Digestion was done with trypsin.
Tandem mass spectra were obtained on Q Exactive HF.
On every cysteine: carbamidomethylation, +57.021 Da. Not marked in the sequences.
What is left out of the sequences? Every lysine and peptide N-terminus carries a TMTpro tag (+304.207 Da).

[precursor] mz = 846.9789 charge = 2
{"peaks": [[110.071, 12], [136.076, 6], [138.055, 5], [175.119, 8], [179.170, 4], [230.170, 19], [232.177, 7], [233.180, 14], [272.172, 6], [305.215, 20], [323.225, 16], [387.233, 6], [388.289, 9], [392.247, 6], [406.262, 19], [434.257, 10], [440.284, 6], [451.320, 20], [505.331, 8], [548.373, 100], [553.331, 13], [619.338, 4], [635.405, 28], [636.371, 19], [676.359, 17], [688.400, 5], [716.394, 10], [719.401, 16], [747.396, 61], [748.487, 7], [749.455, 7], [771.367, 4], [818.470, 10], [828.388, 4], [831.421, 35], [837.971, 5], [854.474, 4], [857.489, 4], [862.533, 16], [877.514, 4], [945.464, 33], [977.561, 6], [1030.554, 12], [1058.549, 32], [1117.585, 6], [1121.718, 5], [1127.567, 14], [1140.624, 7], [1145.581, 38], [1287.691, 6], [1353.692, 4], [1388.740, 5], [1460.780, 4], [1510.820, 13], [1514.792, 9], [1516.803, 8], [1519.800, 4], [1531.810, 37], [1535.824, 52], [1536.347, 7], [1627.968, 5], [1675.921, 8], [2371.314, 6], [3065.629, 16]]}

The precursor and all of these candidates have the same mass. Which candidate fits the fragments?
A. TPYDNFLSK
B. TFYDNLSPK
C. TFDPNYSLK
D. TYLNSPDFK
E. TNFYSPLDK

B

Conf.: 0.99
Peak labels:
- 136.076: imm Y
- 305.215: whole tag
- 406.262: b(1)
- 451.320: y(1)
- 548.373: y(2)
- 553.331: b(2)
- 635.405: y(3)
- 688.400: a(3)
- 716.394: b(3)
- 748.487: y(4)
- 831.421: b(4)
- 837.971: p-H2O++
- 862.533: y(5)
- 945.464: b(5)
- 977.561: y(6)
- 1030.554: a(6)
- 1058.549: b(6)
- 1117.585: a(7)
- 1127.567: b(7)-H2O
- 1140.624: y(7)
- 1145.581: b(7)
- 1287.691: y(8)